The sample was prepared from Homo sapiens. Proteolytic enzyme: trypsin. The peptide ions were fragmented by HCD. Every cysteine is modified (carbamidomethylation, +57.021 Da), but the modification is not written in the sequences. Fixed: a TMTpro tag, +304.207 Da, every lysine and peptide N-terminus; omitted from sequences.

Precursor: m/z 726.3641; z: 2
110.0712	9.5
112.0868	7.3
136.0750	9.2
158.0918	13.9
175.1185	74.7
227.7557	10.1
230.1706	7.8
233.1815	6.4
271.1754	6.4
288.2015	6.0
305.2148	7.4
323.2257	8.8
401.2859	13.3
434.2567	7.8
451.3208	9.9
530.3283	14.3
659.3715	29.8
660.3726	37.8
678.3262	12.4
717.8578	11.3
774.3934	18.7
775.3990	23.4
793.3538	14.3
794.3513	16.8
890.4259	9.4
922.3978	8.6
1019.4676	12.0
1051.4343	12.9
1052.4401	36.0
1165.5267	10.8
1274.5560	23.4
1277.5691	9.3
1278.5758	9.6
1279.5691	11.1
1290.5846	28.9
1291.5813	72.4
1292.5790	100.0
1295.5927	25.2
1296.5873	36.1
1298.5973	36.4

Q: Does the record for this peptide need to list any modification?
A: The answer is no.

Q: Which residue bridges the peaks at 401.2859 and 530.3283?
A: Subtraction gives 129.0424, which matches the residue mass of glutamate (E) (129.0426).

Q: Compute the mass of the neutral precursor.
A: The neutral mass is 1450.714 Da, from (m/z − 1.00728) × 2.

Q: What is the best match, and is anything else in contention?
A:
1. EEDDEELLR, very high, 99%

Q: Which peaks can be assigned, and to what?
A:
112.0868: R-NH3 immonium
158.0918: y1-NH3
175.1185: y1
271.1754: y2-NH3
288.2015: y2
305.2148: tag ion
401.2859: y3
434.2567: b1
530.3283: y4
659.3715: y5
678.3262: b3
774.3934: y6
793.3538: b4
922.3978: b5
1051.4343: b6

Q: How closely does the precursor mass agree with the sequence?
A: Theoretical m/z = 726.3629, thus error = +1.7 ppm.

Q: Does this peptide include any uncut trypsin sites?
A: Missed sites: 0.